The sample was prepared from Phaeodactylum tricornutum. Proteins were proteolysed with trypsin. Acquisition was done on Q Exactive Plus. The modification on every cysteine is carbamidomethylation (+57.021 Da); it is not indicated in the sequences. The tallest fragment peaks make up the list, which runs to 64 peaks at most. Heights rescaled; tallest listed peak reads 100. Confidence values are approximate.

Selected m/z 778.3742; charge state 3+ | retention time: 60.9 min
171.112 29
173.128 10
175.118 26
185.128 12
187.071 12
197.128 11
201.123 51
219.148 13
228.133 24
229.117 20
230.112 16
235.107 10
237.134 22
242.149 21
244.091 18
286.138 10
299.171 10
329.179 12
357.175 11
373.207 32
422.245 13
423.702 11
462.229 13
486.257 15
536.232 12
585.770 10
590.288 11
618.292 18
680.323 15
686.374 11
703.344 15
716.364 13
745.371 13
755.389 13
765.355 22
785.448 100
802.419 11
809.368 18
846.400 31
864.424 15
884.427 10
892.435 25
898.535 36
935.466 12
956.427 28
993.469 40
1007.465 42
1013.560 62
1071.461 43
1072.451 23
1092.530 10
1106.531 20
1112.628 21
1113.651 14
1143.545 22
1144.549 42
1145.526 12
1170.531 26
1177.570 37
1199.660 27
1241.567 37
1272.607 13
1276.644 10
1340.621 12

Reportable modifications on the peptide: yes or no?
Yes, the peptide is modified: oxidation on M17.

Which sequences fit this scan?
DIKESLCFVAVDFEEEM(ox)KK
Estimated confidence: almost certain

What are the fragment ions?
422.245	y3
680.323	y5
809.368	y6
956.427	y7
1071.461	y8
536.232	y8 2+
1170.531	y9
585.770	y9 2+
1241.567	y10
1340.621	y11
229.117	b2
486.257	b4
686.374	b6
846.400	b7
423.702	b7 2+
993.469	b8
1092.530	b9
745.371	y6-CH4SO
892.435	y7-CH4SO
1007.465	y8-CH4SO
1106.531	y9-CH4SO
1177.570	y10-CH4SO
1276.644	y11-CH4SO
201.123	a2
286.138	int AVD

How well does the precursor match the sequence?
theoretical_mz=778.3728; error=+1.7 ppm.

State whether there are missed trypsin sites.
Cleavage was missed after K3 and K18, for a total of 2.

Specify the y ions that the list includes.
y3, y5, y6, y7, y8, y9, y10 and y11.

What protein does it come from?
Actin (PTTT1_LOCUS22685, A0A8J9X3W5), residues 213 to 231 (shared; other genes: 4).